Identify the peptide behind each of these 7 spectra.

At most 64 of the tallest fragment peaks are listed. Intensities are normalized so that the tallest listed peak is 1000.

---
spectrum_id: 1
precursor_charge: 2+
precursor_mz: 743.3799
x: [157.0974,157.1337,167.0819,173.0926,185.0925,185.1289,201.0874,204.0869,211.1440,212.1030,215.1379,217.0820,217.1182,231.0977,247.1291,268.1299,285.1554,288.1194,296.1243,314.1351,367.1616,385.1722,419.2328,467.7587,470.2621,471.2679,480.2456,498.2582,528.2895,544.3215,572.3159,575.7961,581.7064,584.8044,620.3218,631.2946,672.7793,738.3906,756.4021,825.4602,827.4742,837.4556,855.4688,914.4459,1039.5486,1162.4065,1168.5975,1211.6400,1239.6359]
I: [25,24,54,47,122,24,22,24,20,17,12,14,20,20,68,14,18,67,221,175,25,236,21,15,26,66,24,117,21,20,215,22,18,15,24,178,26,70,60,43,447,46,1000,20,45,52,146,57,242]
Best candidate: RSQVTPSVPSEALD, probability 0.99
Theoretical neutral mass: 1484.7471 Da | Share of listed intensity explained: 91%
Peak labels:
int. PS-CO: 157.0974
int. AL-CO: 157.1337
int. PS-H2O: 167.0819
int. EA-CO: 173.0926
int. PS: 185.0925
int. AL: 185.1289
int. EA: 201.0874
int. SE: 217.0820
y2: 247.1291
int. SEA: 288.1194
int. PSE-H2O: 296.1243
int. PSE: 314.1351
int. PSEA: 385.1722
b8-H2O^2+: 419.2328
b9-H2O^2+: 467.7587
b4: 471.2679
int. PSEAL: 498.2582
a5: 544.3215
b5: 572.3159
b11-H2O^2+: 575.7961
b11^2+: 584.8044
b12^2+: 620.3218
y6: 631.2946
b7-H2O: 738.3906
b7: 756.4021
a8: 827.4742
b8-H2O: 837.4556
b8: 855.4688
y9: 914.4459
b10: 1039.5486
b11: 1168.5975
a12: 1211.6400
b12: 1239.6359

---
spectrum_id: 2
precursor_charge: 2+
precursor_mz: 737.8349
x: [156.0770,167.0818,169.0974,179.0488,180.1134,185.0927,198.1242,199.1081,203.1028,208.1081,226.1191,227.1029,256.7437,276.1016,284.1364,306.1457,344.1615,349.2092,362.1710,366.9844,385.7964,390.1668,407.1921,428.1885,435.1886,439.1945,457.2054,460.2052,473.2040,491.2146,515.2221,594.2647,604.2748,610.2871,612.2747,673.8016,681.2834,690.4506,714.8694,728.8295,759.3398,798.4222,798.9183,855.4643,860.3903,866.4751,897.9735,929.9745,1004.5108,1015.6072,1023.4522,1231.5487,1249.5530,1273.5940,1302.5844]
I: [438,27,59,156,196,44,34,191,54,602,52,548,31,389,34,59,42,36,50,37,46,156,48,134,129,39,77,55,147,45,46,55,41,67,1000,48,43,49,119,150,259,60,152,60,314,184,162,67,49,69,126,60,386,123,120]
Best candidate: QPPEYTFPSGSGAH, probability 0.99
Theoretical neutral mass: 1473.6525 Da | Share of listed intensity explained: 64%
Peak labels:
y1: 156.0770
int. PS-H2O: 167.0818
int. PS: 185.0927
a2: 198.1242
int. PE-CO: 199.1081
b2-H2O: 208.1081
b2: 226.1191
int. PE: 227.1029
y3: 284.1364
b3-NH3: 306.1457
int. PEY: 390.1668
y5: 428.1885
b4-NH3: 435.1886
int. PSGSGA: 457.2054
int. PEYT: 491.2146
y6: 515.2221
y7-H2O: 594.2647
y7: 612.2747
y13^2+: 673.8016
prec-H2O^2+: 728.8295
y8: 759.3398
y9: 860.3903
y10: 1023.4522
y12: 1249.5530

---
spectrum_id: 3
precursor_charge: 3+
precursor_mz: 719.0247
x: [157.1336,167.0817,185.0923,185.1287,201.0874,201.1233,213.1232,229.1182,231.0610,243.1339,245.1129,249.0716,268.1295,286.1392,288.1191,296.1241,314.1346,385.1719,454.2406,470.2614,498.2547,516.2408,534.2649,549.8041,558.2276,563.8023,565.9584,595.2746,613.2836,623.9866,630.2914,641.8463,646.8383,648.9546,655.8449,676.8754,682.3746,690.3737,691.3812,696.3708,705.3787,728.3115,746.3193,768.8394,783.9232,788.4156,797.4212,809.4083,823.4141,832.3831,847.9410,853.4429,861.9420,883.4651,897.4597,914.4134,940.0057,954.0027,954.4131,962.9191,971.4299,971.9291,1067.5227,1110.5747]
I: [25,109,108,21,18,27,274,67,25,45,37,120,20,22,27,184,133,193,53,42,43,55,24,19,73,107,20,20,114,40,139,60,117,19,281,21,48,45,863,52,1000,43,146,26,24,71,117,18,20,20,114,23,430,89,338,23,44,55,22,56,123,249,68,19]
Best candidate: RAPETRSQVTPSVPSEALDD, probability 0.90
Theoretical neutral mass: 2154.0553 Da | Share of listed intensity explained: 60%
Peak labels:
int. AL-CO: 157.1336
int. PS-H2O: 167.0817
int. PS: 185.0923
int. AL: 185.1287
int. EA: 201.0874
int. VT: 201.1233
int. LD: 229.1182
y2-H2O: 231.0610
y2: 249.0716
int. TPS-H2O: 268.1295
int. TPS: 286.1392
int. SEA: 288.1191
int. PSE-H2O: 296.1241
int. PSE: 314.1346
int. PSEA: 385.1719
b4: 454.2406
int. PSEAL: 498.2547
b10^2+: 563.8023
int. PSEALD: 613.2836
b12-H2O^2+: 646.8383
b12^2+: 655.8449
b13-H2O^2+: 696.3708
b13^2+: 705.3787
y7-H2O: 728.3115
y7: 746.3193
b15-H2O^2+: 788.4156
b15^2+: 797.4212
b16^2+: 861.9420
b17^2+: 897.4597
y9-H2O: 914.4134
b18^2+: 954.0027

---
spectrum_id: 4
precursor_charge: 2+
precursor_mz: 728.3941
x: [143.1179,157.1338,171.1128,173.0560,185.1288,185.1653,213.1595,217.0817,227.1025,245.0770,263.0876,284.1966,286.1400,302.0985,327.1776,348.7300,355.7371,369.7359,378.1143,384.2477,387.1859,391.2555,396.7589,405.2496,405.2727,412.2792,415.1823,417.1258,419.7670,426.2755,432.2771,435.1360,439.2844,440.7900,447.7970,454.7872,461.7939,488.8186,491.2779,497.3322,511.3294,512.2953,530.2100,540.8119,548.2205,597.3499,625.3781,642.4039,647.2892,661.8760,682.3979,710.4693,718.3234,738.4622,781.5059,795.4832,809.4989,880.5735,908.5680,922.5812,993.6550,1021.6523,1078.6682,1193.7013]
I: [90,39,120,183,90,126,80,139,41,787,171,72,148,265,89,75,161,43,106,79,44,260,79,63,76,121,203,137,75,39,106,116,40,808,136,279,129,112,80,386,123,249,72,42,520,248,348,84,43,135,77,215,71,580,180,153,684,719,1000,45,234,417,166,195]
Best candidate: [Acetyl]-AGRGKLIAVIGDED, probability 0.99
Theoretical neutral mass: 1454.7729 Da | Share of listed intensity explained: 74%
Peak labels:
int. AV-CO: 143.1179
int. IA-CO: 157.1338
int. AV: 171.1128
int. GD: 173.0560
int. IA: 185.1288
int. VI-CO: 185.1653
int. VI: 213.1595
y2-H2O: 245.0770
y2: 263.0876
int. IAV: 284.1966
int. IGD: 286.1400
int. GDE: 302.0985
b3: 327.1776
b7^2+: 369.7359
y3: 378.1143
b8^2+: 405.2496
int. IGDE: 415.1823
y4-H2O: 417.1258
y4: 435.1360
b9^2+: 454.7872
b10^2+: 511.3294
b5: 512.2953
y5-H2O: 530.2100
y5: 548.2205
b12^2+: 597.3499
b6: 625.3781
y6: 647.2892
b13^2+: 661.8760
a7: 710.4693
y7: 718.3234
b7: 738.4622
a8: 781.5059
b8: 809.4989
a9: 880.5735
b9: 908.5680
a10: 993.6550
b10: 1021.6523
b11: 1078.6682
b12: 1193.7013

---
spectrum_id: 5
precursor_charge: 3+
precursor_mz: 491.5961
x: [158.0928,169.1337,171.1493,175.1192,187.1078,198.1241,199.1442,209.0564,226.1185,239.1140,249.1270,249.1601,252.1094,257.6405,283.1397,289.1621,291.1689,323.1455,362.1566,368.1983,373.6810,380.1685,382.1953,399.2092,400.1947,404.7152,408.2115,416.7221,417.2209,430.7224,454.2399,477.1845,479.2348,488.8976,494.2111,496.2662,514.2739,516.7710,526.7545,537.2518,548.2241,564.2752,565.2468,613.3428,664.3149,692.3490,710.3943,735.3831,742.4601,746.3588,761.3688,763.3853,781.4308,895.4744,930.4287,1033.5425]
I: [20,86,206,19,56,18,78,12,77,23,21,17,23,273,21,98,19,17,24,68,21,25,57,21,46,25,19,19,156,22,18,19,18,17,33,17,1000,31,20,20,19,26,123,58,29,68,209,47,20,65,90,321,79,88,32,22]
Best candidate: VVNQHNAPVPQGGR, probability 0.99
Theoretical neutral mass: 1471.7644 Da | Share of listed intensity explained: 78%
Peak labels:
y1-NH3: 158.0928
a2: 171.1493
y1: 175.1192
int. PQ-CO: 198.1241
b2: 199.1442
int. PQ: 226.1185
y5-NH3^2+: 249.1270
int. HN: 252.1094
y5^2+: 257.6405
int. NAP: 283.1397
y3: 289.1621
int. HNA: 323.1455
b7-NH3^2+: 373.6810
int. NQH: 380.1685
b7^2+: 382.1953
y4-H2O: 399.2092
y4-NH3: 400.1947
y4: 417.2209
b8^2+: 430.7224
int. VNQH: 479.2348
int. NQHN: 494.2111
y5: 514.2739
y10^2+: 516.7710
y6: 613.3428
b6: 692.3490
y7: 710.3943
b7-NH3: 746.3588
b7: 763.3853
y8: 781.4308
y9: 895.4744

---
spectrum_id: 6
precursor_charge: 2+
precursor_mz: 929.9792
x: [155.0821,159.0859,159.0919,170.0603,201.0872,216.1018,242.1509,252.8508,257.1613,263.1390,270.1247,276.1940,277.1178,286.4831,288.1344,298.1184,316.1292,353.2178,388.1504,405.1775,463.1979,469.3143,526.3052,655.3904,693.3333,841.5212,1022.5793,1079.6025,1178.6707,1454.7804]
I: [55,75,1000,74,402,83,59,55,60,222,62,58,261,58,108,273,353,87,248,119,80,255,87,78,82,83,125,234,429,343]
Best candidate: KQIVWNGPVGVFEWEA, probability 0.90
Theoretical neutral mass: 1857.9414 Da | Share of listed intensity explained: 78%
Peak labels:
int. GP: 155.0821
Imm-W: 159.0919
y2-H2O: 201.0872
int. QI: 242.1509
b2: 257.1613
int. FE: 277.1178
int. EW-CO: 288.1344
int. EW-H2O: 298.1184
int. EW: 316.1292
b3-NH3: 353.2178
y3: 405.1775
int. FEW: 463.1979
b4: 469.3143
b5: 655.3904
b9: 1022.5793
b10: 1079.6025
b11: 1178.6707
b13: 1454.7804

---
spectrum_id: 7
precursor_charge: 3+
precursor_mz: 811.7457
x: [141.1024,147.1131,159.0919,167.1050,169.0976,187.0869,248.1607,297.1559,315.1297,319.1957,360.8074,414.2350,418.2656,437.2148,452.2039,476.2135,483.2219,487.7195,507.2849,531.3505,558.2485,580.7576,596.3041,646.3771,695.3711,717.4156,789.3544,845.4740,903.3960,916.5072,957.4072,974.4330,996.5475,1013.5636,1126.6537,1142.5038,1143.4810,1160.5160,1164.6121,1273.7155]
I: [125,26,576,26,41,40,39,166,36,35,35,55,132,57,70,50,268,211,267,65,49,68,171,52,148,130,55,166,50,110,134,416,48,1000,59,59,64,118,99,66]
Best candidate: TPNYQGQNAWFLPAQADIVATK, probability 0.98
Theoretical neutral mass: 2432.2125 Da | Share of listed intensity explained: 84%
Peak labels:
int. PA-CO: 141.1024
y1: 147.1131
Imm-W: 159.0919
int. PA: 169.0976
y2: 248.1607
int. PAQ: 297.1559
int. QAD: 315.1297
y3: 319.1957
y8-H2O^2+: 414.2350
y4: 418.2656
b4: 476.2135
int. PAQAD: 483.2219
y10^2+: 507.2849
y5: 531.3505
int. PAQADI: 596.3041
y6: 646.3771
y7: 717.4156
b7: 789.3544
y8: 845.4740
b8: 903.3960
y9: 916.5072
b9-NH3: 957.4072
b9: 974.4330
y10: 1013.5636
y11: 1126.6537
b10-H2O: 1142.5038
b10-NH3: 1143.4810
b10: 1160.5160
y12: 1273.7155

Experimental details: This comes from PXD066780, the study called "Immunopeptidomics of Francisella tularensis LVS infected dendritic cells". Enzyme field: none; sample not digested. The instrument was Q Exactive.